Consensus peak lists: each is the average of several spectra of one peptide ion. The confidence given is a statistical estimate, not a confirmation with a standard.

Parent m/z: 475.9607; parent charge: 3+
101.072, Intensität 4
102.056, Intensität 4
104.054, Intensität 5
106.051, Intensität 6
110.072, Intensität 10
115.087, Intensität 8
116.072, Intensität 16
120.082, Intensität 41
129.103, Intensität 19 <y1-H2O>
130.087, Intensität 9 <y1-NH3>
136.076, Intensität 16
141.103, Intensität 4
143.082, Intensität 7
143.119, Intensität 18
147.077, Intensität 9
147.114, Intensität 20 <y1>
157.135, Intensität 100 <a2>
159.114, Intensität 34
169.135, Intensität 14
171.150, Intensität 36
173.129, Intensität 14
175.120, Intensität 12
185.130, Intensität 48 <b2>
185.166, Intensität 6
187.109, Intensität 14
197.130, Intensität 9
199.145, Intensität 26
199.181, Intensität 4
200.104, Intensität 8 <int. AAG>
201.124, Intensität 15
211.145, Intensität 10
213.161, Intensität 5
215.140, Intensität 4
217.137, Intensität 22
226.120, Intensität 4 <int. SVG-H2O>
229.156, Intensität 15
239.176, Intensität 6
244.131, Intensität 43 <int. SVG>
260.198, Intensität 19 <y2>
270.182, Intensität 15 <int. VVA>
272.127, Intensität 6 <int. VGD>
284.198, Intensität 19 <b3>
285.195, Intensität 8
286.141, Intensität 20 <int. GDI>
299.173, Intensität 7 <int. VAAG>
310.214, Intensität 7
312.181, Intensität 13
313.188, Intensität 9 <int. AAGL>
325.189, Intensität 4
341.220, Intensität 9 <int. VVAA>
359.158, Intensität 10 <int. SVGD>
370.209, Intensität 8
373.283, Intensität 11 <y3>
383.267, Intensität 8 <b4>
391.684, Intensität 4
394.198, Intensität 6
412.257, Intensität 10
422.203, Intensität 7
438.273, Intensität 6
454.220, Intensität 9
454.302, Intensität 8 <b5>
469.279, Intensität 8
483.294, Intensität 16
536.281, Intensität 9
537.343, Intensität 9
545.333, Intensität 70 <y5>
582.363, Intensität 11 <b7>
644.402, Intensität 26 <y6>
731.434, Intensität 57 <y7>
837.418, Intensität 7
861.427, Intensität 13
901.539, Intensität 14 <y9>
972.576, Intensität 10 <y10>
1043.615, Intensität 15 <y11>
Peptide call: AIVVAAGLSVGDIIK (very high, 99%)
Mods: none; Elemental formula: C65H116N16O19; Matched intensity: 52%; From protein: Putative reactive intermediate deaminase TdcF (tdcF, P0AGL2); Protein positions: 59-73; Residues the ladder does not order: A1-I2, G11-D12

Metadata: Species: Escherichia coli. The spectra were recorded with HCD fragmentation.